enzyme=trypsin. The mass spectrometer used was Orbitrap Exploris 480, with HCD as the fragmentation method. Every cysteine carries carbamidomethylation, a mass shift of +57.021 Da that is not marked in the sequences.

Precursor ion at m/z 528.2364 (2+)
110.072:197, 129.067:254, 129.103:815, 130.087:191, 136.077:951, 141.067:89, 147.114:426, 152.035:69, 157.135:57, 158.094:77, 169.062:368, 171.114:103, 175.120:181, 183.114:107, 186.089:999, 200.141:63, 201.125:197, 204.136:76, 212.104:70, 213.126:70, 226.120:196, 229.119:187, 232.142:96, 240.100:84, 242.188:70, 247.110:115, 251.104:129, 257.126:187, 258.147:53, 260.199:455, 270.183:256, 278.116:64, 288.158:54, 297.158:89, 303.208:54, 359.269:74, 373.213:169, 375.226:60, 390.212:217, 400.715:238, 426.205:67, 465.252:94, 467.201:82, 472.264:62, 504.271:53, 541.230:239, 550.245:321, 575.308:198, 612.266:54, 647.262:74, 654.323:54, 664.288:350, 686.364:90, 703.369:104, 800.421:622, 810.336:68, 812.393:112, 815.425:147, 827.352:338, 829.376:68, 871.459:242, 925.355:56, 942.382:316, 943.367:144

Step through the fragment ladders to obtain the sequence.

Precursor m/z 528.2364, charge 2+, neutral mass 1054.458 Da.

y ladder (C-terminus first), start = water + proton (19.018):
y1 175.120: +156.102 = R
y2 232.142: +57.022 = G
y4 390.212: +158.070 = a gap (could be A + S, or G + T, in either order)
y5 550.245: +160.033 = C(+57.02)
y6 664.288: +114.043 = N
y7 827.352: +163.064 = Y
y8 942.382: +115.030 = D
MH+ - last y ion: 113.08 = L/I

So far the sequence reads LDYNC<gap 158.070>GR, with masses in place of the unread parts. L stands for leucine or isoleucine, which have the same mass.

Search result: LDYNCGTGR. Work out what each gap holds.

158.070 = GT (calculated 158.069)
The whole peptide comes to 1054.450 Da, against 1054.458 measured.

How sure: confident, 99%
Peaks accounted for: 175.12 (y1), 232.14 (y2), 390.21 (y4), 550.25 (y5), 664.29 (y6), 827.35 (y7), 942.38 (y8), 229.12 (b2), 158.09 (y1-17), 647.26 (y6-17), 925.36 (y8-17), 201.13 (a2), 136.08 (Imm-Y)